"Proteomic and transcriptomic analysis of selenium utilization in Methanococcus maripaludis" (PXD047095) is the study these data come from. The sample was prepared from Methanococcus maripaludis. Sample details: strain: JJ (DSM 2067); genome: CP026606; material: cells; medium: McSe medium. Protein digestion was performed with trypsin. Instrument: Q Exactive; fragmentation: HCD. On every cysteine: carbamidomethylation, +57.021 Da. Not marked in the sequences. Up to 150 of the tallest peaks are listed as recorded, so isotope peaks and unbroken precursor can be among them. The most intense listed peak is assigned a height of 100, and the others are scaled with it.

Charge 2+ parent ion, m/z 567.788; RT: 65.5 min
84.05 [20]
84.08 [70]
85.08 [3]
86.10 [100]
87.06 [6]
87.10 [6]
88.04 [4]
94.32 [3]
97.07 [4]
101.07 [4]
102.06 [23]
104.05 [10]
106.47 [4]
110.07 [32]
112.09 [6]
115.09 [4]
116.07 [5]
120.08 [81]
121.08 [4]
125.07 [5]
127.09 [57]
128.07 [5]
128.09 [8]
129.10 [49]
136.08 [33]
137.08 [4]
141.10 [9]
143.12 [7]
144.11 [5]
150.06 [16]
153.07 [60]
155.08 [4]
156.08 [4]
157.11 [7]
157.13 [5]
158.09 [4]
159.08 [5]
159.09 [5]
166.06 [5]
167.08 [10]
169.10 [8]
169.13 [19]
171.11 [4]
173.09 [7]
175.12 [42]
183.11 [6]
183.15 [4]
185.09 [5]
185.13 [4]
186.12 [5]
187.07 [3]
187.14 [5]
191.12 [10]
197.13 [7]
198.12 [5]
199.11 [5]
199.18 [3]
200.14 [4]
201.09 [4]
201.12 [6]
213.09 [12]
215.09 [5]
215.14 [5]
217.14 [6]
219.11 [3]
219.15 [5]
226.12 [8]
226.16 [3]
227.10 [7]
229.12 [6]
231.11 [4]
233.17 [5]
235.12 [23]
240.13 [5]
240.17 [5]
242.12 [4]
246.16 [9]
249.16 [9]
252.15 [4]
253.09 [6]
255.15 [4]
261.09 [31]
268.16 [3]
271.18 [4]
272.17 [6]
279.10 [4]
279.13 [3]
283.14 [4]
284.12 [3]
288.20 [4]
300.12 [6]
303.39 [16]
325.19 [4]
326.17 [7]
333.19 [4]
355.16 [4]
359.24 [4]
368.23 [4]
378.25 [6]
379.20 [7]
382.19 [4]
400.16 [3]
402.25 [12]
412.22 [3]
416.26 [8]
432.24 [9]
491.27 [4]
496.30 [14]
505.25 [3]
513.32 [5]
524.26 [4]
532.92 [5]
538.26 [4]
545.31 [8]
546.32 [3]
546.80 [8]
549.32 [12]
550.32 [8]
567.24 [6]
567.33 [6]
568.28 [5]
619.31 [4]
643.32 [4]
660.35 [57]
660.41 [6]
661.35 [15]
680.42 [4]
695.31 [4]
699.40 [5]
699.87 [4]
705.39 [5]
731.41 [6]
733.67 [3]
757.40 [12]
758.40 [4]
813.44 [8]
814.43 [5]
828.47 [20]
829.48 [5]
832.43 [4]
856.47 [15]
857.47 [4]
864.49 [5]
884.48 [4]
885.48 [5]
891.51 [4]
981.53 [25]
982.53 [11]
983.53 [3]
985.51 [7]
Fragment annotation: E-H2O immonium at 84.05, L/I immonium at 86.10, L/I immonium iso1 at 87.10, D immonium at 88.04, Q immonium at 101.07, E immonium at 102.06, M immonium at 104.05, R-NH3 immonium at 112.09, F immonium at 120.08, F immonium iso1 at 121.08, y1+ at 150.06, y2-H2O+ at 261.09, y2+ at 279.10, int LDP at 326.17, b6++ at 379.20, b3+ at 432.24, b5-NH3+ at 643.32, b5+ at 660.35, b5+ iso1 at 661.35, b6+ at 757.40, b6+ iso1 at 758.40, a7+ at 828.47, a7+ iso1 at 829.48, b7+ at 856.47, b7+ iso1 at 857.47, b8+ at 985.51
Peptide candidates:
  RQFLDPVEM	0.75